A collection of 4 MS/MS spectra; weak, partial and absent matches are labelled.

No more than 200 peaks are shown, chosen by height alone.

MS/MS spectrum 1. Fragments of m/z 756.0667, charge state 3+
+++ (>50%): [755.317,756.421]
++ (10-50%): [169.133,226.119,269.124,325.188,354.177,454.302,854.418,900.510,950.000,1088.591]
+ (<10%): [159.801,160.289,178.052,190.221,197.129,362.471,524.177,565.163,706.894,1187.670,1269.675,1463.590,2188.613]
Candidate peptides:
  GNPVPQQYLWEKEGSVPPLK (confidence 60%)
Observed mass: 2265.178 Da
Interpreted peaks: 269.124 b3, 325.188 VPQ internal, 354.177 PQQ internal, 454.302 y4, 950.000 y16²⁺, 1269.675 y11

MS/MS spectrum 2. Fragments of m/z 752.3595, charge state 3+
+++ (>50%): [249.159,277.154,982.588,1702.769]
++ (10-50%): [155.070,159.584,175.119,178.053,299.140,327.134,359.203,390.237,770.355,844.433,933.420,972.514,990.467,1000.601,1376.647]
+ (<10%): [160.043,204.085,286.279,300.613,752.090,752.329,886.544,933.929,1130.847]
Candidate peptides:
  YLLYYYSDSDKGQGSGVPSR (confidence 90%)
Precursor error: +1.1 ppm
Share of listed intensity explained: 70%
Taxon: Homo sapiens
Observed mass: 2254.057 Da
Residues the ladder does not order: Y1-L2, S7-D10, G12-V17, P18-S19
Interpreted peaks: 175.119 y1, 249.159 a2, 277.154 b2, 299.140 YY-CO internal, 327.134 YY internal, 359.203 y3, 390.237 b3, 770.355 y15²⁺, 844.433 y9, 933.420 y17²⁺, 933.929 y17²⁺ M+1, 972.514 y10, 1376.647 y14, 1702.769 y16

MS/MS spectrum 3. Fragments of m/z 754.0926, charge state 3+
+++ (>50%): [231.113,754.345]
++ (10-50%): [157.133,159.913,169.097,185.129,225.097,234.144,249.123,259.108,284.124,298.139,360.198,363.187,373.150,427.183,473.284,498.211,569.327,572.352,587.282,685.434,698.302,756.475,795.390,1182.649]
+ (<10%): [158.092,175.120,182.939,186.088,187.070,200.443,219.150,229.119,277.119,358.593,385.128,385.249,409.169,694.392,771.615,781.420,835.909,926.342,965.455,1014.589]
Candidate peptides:
  ALLSPGLAGAAGVPAEEAIVLANR (confidence 90%)
Precursor error: -1.2 ppm
Share of listed intensity explained: 28%
Taxon: Homo sapiens
Observed mass: 2259.256 Da
Residues the ladder does not order: A1-L2, L3-S4, P5-V13, P14-E17, A22-N23
Interpreted peaks: 157.133 a2, 158.092 y1-NH3, 175.120 y1, 185.129 b2, 298.139 PAE internal, 360.198 y3, 385.249 b4, 427.183 PAEE internal, 473.284 y4, 572.352 y5, 685.434 y6, 756.475 y7, 1182.649 y11

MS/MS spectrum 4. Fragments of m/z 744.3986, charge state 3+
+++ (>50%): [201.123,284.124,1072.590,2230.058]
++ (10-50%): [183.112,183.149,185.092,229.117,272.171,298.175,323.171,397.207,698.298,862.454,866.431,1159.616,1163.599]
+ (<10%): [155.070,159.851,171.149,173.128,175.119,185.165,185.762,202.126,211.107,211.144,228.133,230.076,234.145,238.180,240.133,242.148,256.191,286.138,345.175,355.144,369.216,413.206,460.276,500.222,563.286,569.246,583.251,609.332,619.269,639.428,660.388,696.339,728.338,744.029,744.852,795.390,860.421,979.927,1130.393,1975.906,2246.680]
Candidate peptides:
  EVGMTTIQVLSPLSDSILAEK (confidence 90%)
Precursor error: -1.2 ppm
Share of listed intensity explained: 37%
Taxon: Homo sapiens
Observed mass: 2230.174 Da
Residues the ladder does not order: E1-V2, M4-T6, I7-Q8, V9-L10, P12-L13, S14-D15, S16-I17, L18-K21
Interpreted peaks: 201.123 a2, 202.126 a2 M+1, 211.107 b2-H2O, 229.117 b2, 286.138 b3, 298.175 LSP internal, 413.206 PLSD internal, 460.276 y4, 500.222 b5-H2O, 619.269 b6, 660.388 y6, 860.421 b8, 862.454 y8, 1072.590 b10, 1159.616 b11

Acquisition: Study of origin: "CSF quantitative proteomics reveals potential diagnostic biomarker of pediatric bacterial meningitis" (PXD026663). The sample was sourced from Homo sapiens. The proteins were cleaved with trypsin. Recorded on Q Exactive. Fragment peaks have been charge-reduced to 1+ wherever their charge could be determined.